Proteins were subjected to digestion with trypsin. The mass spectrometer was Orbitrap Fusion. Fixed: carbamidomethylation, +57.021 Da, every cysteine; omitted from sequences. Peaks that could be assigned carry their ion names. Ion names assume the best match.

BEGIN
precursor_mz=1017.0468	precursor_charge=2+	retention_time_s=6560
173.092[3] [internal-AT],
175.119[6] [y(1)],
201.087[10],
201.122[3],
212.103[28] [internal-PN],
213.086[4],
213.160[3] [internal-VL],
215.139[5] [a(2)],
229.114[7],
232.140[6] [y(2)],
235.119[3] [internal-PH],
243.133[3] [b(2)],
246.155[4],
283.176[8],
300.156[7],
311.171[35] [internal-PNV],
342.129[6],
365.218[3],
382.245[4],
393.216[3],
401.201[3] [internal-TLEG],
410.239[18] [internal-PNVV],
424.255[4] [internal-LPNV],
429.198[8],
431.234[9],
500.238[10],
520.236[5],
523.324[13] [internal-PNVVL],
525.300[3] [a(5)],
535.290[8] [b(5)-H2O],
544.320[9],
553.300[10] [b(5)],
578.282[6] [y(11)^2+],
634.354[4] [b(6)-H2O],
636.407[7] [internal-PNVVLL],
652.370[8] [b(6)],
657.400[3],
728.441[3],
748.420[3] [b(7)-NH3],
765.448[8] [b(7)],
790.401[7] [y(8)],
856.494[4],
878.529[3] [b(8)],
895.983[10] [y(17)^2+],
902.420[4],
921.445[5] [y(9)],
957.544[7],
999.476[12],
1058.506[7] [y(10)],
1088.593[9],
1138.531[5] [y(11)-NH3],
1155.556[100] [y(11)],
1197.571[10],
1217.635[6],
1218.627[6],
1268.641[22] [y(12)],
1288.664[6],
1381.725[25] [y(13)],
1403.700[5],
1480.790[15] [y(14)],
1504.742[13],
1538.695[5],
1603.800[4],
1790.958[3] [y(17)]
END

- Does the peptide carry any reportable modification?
  No, nothing to report.

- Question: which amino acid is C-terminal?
  R (arginine).

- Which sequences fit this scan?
  ELPNVVLLPHMGSATLEGR 0.99
Probably mixed in: AEVEVTDAEMTQAILGQAR/2 at m/z 1016.50, with 201.087 (b(2)); 246.155 (y(2)); 300.156 (b(3)); 429.198 (b(4)); 431.234 (y(4)); 544.320 (y(5)); 657.400 (y(6)); 728.441 (y(7)); 856.494 (y(8)); 957.544 (y(9)); 1088.593 (y(10)); 1217.635 (y(11)); 1288.664 (y(12)); 1403.700 (y(13)); 1504.742 (y(14)); 1603.800 (y(15))